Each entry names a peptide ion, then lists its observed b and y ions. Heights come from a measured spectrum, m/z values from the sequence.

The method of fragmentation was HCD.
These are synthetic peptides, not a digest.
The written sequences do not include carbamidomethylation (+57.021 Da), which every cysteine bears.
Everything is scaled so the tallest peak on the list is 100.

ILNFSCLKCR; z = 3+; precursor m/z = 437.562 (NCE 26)
175.119 (Intensität 3) (y1)
227.175 (Intensität 12) (b2)
335.150 (Intensität 6) (y2)
341.218 (Intensität 2) (b3)
368.683 (Intensität 3) (y5^2+)
412.199 (Intensität 16) (y6^2+)
463.245 (Intensität 5) (y3)
485.733 (Intensität 26) (y7^2+)
542.755 (Intensität 100) (y8^2+)
576.329 (Intensität 6) (y4)
599.297 (Intensität 66) (y9^2+)
736.359 (Intensität 10) (y5)
823.391 (Intensität 26) (y6)
970.460 (Intensität 6) (y7)

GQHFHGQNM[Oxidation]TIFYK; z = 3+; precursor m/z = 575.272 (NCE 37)
147.113 (Intensität 97) (y1)
186.087 (Intensität 40) (b2)
304.140 (Intensität 21) (b5^2+)
310.176 (Intensität 100) (y2)
323.146 (Intensität 44) (b3)
332.651 (Intensität 13) (b6^2+)
396.680 (Intensität 17) (b7^2+)
453.702 (Intensität 43) (b8^2+)
457.245 (Intensität 67) (y3)
470.215 (Intensität 20) (b4)
527.220 (Intensität 37) (b9^2+)
559.271 (Intensität 2) (y9^2+)
570.329 (Intensität 25) (y4)
577.743 (Intensität 23) (b10^2+)
607.274 (Intensität 25) (b5)
627.800 (Intensität 2) (y10^2+)
634.285 (Intensität 4) (b11^2+)
664.295 (Intensität 12) (b6)
671.376 (Intensität 21) (y5)
701.335 (Intensität 3) (y11^2+)
769.864 (Intensität 3) (y12^2+)
789.351 (Intensität 2) (b13^2+)
792.354 (Intensität 12) (b7)
818.412 (Intensität 4) (y6)
906.397 (Intensität 10) (b8)
932.455 (Intensität 7) (y7)
1117.535 (Intensität 5) (y9)
1154.480 (Intensität 3) (b10)

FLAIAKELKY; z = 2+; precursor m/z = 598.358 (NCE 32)
182.081 (Intensität 24) (y1)
261.160 (Intensität 93) (b2)
310.176 (Intensität 21) (y2)
332.197 (Intensität 62) (b3)
376.221 (Intensität 5) (y6^2+)
423.260 (Intensität 13) (y3)
432.763 (Intensität 11) (y7^2+)
445.281 (Intensität 6) (b4)
468.282 (Intensität 29) (y8^2+)
516.318 (Intensität 4) (b5)
524.824 (Intensität 16) (y9^2+)
552.303 (Intensität 9) (y4)
644.413 (Intensität 3) (b6)
680.398 (Intensität 18) (y5)
751.435 (Intensität 60) (y6)
773.456 (Intensität 15) (b7)
864.519 (Intensität 40) (y7)
886.540 (Intensität 13) (b8)
935.556 (Intensität 100) (y8)
1014.635 (Intensität 2) (b9)
1048.640 (Intensität 8) (y9)

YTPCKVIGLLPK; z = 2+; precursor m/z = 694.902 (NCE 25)
244.166 (Intensität 15) (y2)
265.118 (Intensität 8) (b2)
357.250 (Intensität 3) (y3)
514.320 (Intensität 1) (y9^2+)
527.355 (Intensität 2) (y5)
562.847 (Intensität 100) (y10^2+)
613.370 (Intensität 7) (y11^2+)
640.439 (Intensität 2) (y6)
739.508 (Intensität 3) (y7)
749.365 (Intensität 1) (b6)
862.449 (Intensität 1) (b7)
867.603 (Intensität 3) (y8)
1027.633 (Intensität 1) (y9)
1032.555 (Intensität 2) (b9)
1124.686 (Intensität 16) (y10)
1145.639 (Intensität 6) (b10)

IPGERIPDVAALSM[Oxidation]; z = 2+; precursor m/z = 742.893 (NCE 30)
166.053 (Intensität 35) (y1)
211.144 (Intensität 5) (b2)
253.085 (Intensität 100) (y2)
268.166 (Intensität 1) (b3)
366.169 (Intensität 19) (y3)
397.208 (Intensität 1) (b4)
437.206 (Intensität 7) (y4)
439.740 (Intensität 3) (b8^2+)
489.274 (Intensität 6) (b9^2+)
508.244 (Intensität 3) (y5)
524.793 (Intensität 19) (b10^2+)
553.309 (Intensität 6) (b5)
560.311 (Intensität 29) (b11^2+)
616.854 (Intensität 4) (b12^2+)
660.370 (Intensität 3) (b13^2+)
666.393 (Intensität 7) (b6)
686.350 (Intensität 9) (y13^2+)
819.392 (Intensität 3) (y8)
878.473 (Intensität 16) (b8)
977.541 (Intensität 9) (b9)
1048.579 (Intensität 19) (b10)
1119.616 (Intensität 43) (b11)
1232.700 (Intensität 39) (b12)
1274.641 (Intensität 4) (y12)
1319.732 (Intensität 8) (b13)
1371.694 (Intensität 2) (y13)

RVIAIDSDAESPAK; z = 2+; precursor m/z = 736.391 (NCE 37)
147.113 (Intensität 43) (y1)
218.150 (Intensität 27) (y2)
256.177 (Intensität 2) (b2)
315.203 (Intensität 100) (y3)
369.261 (Intensität 8) (b3)
402.235 (Intensität 46) (y4)
435.738 (Intensität 8) (b8^2+)
440.298 (Intensität 12) (b4)
471.256 (Intensität 2) (b9^2+)
531.277 (Intensität 2) (y5)
553.382 (Intensität 20) (b5)
602.314 (Intensität 14) (y6)
663.338 (Intensität 1) (b13^2+)
668.409 (Intensität 56) (b6)
755.441 (Intensität 5) (b7)
804.373 (Intensität 10) (y8)
870.468 (Intensität 85) (b8)
919.400 (Intensität 3) (y9)
941.505 (Intensität 30) (b9)
1070.548 (Intensität 56) (b10)
1103.521 (Intensität 3) (y11)
1157.580 (Intensität 43) (b11)
1315.674 (Intensität 2) (y13)
1325.670 (Intensität 7) (b13)

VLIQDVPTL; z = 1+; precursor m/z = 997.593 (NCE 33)
213.160 (Intensität 100) (b2)
233.150 (Intensität 15) (y2)
326.244 (Intensität 34) (b3)
330.202 (Intensität 84) (y3)
429.271 (Intensität 11) (y4)
454.302 (Intensität 15) (b4)
569.329 (Intensität 78) (b5)
668.398 (Intensität 7) (b6)

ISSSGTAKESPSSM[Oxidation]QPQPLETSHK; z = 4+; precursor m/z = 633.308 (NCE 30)
147.113 (Intensität 1) (y1)
201.123 (Intensität 20) (b2)
284.172 (Intensität 4) (y2)
371.204 (Intensität 2) (y3)
406.219 (Intensität 11) (y7^2+)
472.251 (Intensität 7) (y4)
518.775 (Intensität 25) (y9^2+)
601.294 (Intensität 14) (y5)
610.294 (Intensität 1) (b13^2+)
683.811 (Intensität 1) (b14^2+)
699.838 (Intensität 1) (y12^2+)
714.378 (Intensität 5) (y6)
719.348 (Intensität 2) (y20^3+)
743.354 (Intensität 1) (y13^2+)
747.841 (Intensität 9) (b15^2+)
748.358 (Intensität 17) (y21^3+)
777.369 (Intensität 10) (y22^3+)
791.880 (Intensität 6) (y14^2+)
806.380 (Intensität 14) (y23^3+)
811.431 (Intensität 100) (y7)
835.396 (Intensität 7) (y15^2+)
939.489 (Intensität 3) (y8)
948.463 (Intensität 6) (b10)
1036.542 (Intensität 46) (y9)

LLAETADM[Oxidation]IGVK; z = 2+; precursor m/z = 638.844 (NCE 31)
147.113 (Intensität 15) (y1)
227.175 (Intensität 100) (b2)
246.181 (Intensität 3) (y2)
298.213 (Intensität 25) (b3)
303.203 (Intensität 19) (y3)
375.197 (Intensität 1) (y7^2+)
416.287 (Intensität 13) (y4)
425.721 (Intensität 4) (y8^2+)
427.255 (Intensität 5) (b4)
528.303 (Intensität 1) (b5)
563.322 (Intensität 13) (y5)
582.302 (Intensität 1) (y11^2+)
678.349 (Intensität 20) (y6)
749.386 (Intensität 29) (y7)
850.434 (Intensität 53) (y8)
861.402 (Intensität 1) (b8)
979.477 (Intensität 33) (y9)
1050.514 (Intensität 88) (y10)
1163.598 (Intensität 7) (y11)

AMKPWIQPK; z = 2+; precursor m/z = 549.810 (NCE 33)
147.113 (Intensität 8) (y1)
203.085 (Intensität 4) (b2)
244.166 (Intensität 35) (y2)
331.180 (Intensität 2) (b3)
372.224 (Intensität 8) (y3)
384.724 (Intensität 12) (y6^2+)
428.233 (Intensität 5) (b4)
448.771 (Intensität 25) (y7^2+)
485.308 (Intensität 9) (y4)
514.292 (Intensität 2) (y8^2+)
614.312 (Intensität 1) (b5)
671.388 (Intensität 8) (y5)
727.396 (Intensität 2) (b6)
768.440 (Intensität 100) (y6)
855.455 (Intensität 3) (b7)
896.535 (Intensität 10) (y7)

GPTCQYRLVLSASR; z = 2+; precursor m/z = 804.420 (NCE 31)
155.081 (Intensität 20) (b2)
175.119 (Intensität 100) (y1)
256.129 (Intensität 8) (b3)
262.151 (Intensität 7) (y2)
333.188 (Intensität 8) (y3)
420.220 (Intensität 38) (y4)
532.814 (Intensität 7) (y9^2+)
533.304 (Intensität 46) (y5)
538.271 (Intensität 7) (b9^2+)
596.844 (Intensität 10) (y10^2+)
632.373 (Intensität 26) (y6)
676.859 (Intensität 7) (y11^2+)
727.383 (Intensität 7) (y12^2+)
745.457 (Intensität 46) (y7)
775.909 (Intensität 10) (y13^2+)
863.383 (Intensität 22) (b7)
1075.535 (Intensität 36) (b9)
1188.619 (Intensität 40) (b10)
1275.651 (Intensität 16) (b11)
1433.721 (Intensität 28) (b13)

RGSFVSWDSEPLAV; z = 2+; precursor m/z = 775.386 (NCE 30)
118.086 (Intensität 3) (y1)
189.123 (Intensität 14) (y2)
302.207 (Intensität 2) (y3)
399.260 (Intensität 33) (y4)
448.230 (Intensität 2) (b4)
468.222 (Intensität 3) (b8^2+)
511.738 (Intensität 4) (b9^2+)
547.299 (Intensität 16) (b5)
576.259 (Intensität 7) (b10^2+)
624.786 (Intensität 15) (b11^2+)
634.331 (Intensität 9) (b6)
681.328 (Intensität 4) (b12^2+)
716.846 (Intensität 3) (b13^2+)
820.410 (Intensität 9) (b7)
935.437 (Intensität 20) (b8)
1022.469 (Intensität 8) (b9)
1151.512 (Intensität 100) (b10)
1361.648 (Intensität 10) (b12)
1432.686 (Intensität 2) (b13)

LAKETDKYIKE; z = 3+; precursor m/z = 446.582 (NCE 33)
148.060 (Intensität 69) (y1)
185.128 (Intensität 29) (b2)
276.155 (Intensität 100) (y2)
276.655 (Intensität 6) (y4^2+)
313.223 (Intensität 4) (b3)
340.703 (Intensität 9) (y5^2+)
389.239 (Intensität 18) (y3)
393.721 (Intensität 2) (b7^2+)
398.216 (Intensität 1) (y6^2+)
442.266 (Intensität 9) (b4)
448.740 (Intensität 4) (y7^2+)
475.253 (Intensität 6) (b8^2+)
513.261 (Intensität 6) (y8^2+)
531.795 (Intensität 2) (b9^2+)
543.314 (Intensität 2) (b5)
552.303 (Intensität 15) (y4)
577.309 (Intensität 30) (y9^2+)
595.843 (Intensität 2) (b10^2+)
612.827 (Intensität 35) (y10^2+)
658.341 (Intensität 5) (b6)
680.398 (Intensität 7) (y5)
786.436 (Intensität 3) (b7)
795.425 (Intensität 3) (y6)
896.472 (Intensität 12) (y7)
949.499 (Intensität 15) (b8)
1025.515 (Intensität 17) (y8)
1062.583 (Intensität 2) (b9)

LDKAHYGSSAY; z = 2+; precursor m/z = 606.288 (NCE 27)
182.081 (Intensität 57) (y1)
229.118 (Intensität 14) (b2)
253.118 (Intensität 24) (y2)
340.150 (Intensität 5) (y3)
357.213 (Intensität 3) (b3)
393.201 (Intensität 2) (b7^2+)
427.182 (Intensität 4) (y4)
428.250 (Intensität 8) (b4)
436.717 (Intensität 5) (b8^2+)
480.233 (Intensität 25) (b9^2+)
484.204 (Intensität 7) (y5)
492.233 (Intensität 27) (y9^2+)
515.751 (Intensität 100) (b10^2+)
549.746 (Intensität 15) (y10^2+)
565.309 (Intensität 29) (b5)
647.267 (Intensität 22) (y6)
728.373 (Intensität 24) (b6)
784.326 (Intensität 13) (y7)
785.394 (Intensität 8) (b7)
855.363 (Intensität 14) (y8)
872.426 (Intensität 14) (b8)
959.458 (Intensität 18) (b9)
983.458 (Intensität 14) (y9)
1030.495 (Intensität 47) (b10)
1098.485 (Intensität 10) (y10)